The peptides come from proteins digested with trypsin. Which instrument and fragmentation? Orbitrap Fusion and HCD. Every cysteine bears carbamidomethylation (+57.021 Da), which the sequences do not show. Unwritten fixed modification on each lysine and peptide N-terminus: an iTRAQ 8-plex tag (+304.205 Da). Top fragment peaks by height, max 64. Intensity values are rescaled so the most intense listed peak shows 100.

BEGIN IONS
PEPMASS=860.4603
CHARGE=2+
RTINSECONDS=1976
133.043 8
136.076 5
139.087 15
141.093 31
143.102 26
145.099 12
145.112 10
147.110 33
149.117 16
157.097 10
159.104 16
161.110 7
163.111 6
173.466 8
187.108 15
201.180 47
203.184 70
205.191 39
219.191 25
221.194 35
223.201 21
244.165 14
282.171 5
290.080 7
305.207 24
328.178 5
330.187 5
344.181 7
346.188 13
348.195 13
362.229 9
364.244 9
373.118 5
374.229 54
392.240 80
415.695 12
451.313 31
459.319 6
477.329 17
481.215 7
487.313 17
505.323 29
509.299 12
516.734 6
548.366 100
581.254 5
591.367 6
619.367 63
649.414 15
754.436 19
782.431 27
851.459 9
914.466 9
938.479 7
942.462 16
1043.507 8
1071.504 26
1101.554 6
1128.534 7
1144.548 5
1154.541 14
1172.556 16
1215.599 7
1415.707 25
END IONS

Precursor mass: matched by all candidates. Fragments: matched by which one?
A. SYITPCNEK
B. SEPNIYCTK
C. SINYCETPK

Answer: C, SINYCETPK. Series b and y, matched ions: 2 for A, 2 for B and 13 for C.

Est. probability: 0.99
Assigned peaks: 133.043 = imm C(cam), 136.076 = imm Y, 290.080 = CE internal, 364.244 = a1, 392.240 = b1, 451.313 = y1, 477.329 = a2, 487.313 = b2-H2O, 505.323 = b2, 548.366 = y2, 591.367 = a3, 619.367 = b3, 649.414 = y3, 754.436 = a4, 782.431 = b4, 851.459 = precursor-H2O 2+, 914.466 = a5, 938.479 = y5, 942.462 = b5, 1043.507 = a6, 1071.504 = b6, 1101.554 = y6, 1144.548 = a7, 1154.541 = b7-H2O, 1172.556 = b7, 1215.599 = y7